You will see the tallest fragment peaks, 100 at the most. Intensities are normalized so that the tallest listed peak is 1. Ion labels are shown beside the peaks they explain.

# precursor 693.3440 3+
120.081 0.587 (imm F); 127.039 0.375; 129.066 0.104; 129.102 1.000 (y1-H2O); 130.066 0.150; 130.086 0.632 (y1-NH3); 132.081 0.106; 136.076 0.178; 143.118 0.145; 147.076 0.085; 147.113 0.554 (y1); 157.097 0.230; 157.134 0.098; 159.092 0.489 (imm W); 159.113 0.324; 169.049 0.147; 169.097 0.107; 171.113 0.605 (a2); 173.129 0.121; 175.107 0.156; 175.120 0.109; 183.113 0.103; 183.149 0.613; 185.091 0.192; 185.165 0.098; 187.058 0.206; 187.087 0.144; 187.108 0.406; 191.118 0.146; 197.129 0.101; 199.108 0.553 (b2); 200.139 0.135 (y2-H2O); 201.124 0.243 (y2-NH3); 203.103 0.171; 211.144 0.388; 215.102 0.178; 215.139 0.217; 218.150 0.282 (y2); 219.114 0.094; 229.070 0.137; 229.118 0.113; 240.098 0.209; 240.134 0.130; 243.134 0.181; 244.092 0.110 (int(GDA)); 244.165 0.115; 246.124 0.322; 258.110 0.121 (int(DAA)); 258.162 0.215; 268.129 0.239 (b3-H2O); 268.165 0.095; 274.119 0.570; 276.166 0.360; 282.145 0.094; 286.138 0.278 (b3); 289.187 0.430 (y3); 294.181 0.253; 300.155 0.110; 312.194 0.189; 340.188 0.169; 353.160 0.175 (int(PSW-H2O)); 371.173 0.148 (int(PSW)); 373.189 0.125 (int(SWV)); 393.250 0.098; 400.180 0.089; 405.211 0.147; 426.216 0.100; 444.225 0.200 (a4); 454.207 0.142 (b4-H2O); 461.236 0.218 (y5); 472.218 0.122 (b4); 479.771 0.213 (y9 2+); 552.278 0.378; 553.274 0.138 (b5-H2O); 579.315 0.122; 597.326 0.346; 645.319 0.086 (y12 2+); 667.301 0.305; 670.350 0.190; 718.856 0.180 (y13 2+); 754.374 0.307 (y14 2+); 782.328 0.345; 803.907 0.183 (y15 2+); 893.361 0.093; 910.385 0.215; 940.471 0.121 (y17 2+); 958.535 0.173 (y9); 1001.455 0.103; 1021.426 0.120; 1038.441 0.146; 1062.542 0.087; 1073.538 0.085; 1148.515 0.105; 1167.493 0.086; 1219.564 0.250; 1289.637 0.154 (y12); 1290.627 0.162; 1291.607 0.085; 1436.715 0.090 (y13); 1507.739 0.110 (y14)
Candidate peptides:
1) TPSWVAFTDDERLVGDAAK | almost certain, 99%
Elemental formula: C92H140N24O31
Calculated mass: 2077.0116 Da
Mass error: -0.7 ppm
Matched intensity: 42%
Bonds covered: 11 of 18
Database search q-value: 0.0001
Order not shown by the fragments: T1-P2, T8-D10, E11-V14, G15-D16

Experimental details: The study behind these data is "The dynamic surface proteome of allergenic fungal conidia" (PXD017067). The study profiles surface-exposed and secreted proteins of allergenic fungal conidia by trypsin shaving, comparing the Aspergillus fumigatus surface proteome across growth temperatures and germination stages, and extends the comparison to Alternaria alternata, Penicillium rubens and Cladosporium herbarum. Experimental condition: organism: Alternaria alternata; material: resting conidia. For digestion, trypsin was used. Mass spectrometer: Q Exactive.